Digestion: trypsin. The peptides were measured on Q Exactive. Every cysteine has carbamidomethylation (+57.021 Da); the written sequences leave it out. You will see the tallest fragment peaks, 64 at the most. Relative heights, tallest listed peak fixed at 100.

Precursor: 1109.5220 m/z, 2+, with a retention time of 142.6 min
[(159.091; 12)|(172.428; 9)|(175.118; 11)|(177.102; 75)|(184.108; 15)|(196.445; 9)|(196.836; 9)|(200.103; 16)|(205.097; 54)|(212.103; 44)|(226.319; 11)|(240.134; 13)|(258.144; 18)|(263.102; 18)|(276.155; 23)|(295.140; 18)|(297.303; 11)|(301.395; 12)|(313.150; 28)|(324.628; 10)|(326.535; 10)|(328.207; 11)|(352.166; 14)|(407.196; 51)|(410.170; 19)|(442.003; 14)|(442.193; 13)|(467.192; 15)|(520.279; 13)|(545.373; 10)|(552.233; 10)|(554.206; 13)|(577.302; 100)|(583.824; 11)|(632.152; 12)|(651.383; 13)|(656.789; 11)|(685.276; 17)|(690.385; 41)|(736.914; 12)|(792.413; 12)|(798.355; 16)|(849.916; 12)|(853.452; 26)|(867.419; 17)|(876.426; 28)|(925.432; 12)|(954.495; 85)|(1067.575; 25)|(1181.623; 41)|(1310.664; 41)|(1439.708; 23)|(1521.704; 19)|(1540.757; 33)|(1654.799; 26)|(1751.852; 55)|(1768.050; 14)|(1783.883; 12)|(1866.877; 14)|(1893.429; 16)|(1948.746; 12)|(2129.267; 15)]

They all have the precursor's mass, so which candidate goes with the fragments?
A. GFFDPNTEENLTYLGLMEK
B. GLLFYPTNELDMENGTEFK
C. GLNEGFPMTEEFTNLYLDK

GFFDPNTEENLTYLGLMEK, listed as A. Totals of matched b and y ions: 19 for A, 1 for B and 1 for C.

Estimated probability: 0.99
Fragment annotation:
276.155	y2+
407.196	y3+
520.279	y4+
577.302	y5+
690.385	y6+
853.452	y7+
954.495	y8+
1067.575	y9+
1181.623	y10+
1310.664	y11+
1439.708	y12+
1540.757	y13+
1654.799	y14+
1751.852	y15+
876.426	y15++
1866.877	y16+
205.097	b2+
352.166	b3+
467.192	b4+
258.144	y2-H2O+
867.419	y15-H2O++
925.432	y16-NH3++
177.102	a2+
184.108	int PN-CO
212.103	int PN
263.102	int FD
295.140	int PNT-H2O
313.150	int PNT
410.170	int FFD
442.193	int PNTE
685.276	int PNTEEN